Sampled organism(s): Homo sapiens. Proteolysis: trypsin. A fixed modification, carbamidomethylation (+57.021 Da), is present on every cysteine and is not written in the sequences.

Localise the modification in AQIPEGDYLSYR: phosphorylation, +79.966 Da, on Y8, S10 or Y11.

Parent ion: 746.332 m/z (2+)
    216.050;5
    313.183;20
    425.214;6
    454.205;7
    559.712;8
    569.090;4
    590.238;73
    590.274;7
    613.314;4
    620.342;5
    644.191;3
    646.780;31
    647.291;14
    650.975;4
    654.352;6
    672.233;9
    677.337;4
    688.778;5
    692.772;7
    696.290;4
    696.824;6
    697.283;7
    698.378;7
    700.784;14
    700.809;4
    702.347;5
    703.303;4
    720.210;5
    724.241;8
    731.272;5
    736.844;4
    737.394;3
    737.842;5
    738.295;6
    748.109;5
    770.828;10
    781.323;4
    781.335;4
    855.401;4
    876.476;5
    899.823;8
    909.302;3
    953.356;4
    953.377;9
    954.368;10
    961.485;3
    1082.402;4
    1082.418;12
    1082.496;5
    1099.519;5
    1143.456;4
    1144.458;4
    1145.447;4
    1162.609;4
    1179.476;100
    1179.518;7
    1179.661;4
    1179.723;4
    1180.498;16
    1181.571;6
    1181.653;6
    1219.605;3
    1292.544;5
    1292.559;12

The modified site is Y8, giving AQIPEGDY[Phospho]LSYR. y3 at 425.214 and b8 at 954.368 can be matched with the modification on Y8, but not with it on S10. Supporting ion data: y3 at 425.214 and b8 at 954.368. Fit: Y8, not Y11.

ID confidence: confident, 98%
Matched peaks: 313.183 b3, 425.214 y3, 590.238 y9 2+, 646.780 y10 2+, 781.323 y5, 953.377 y7, 954.368 b8, 1082.418 y8, 1179.476 y9, 1292.559 y10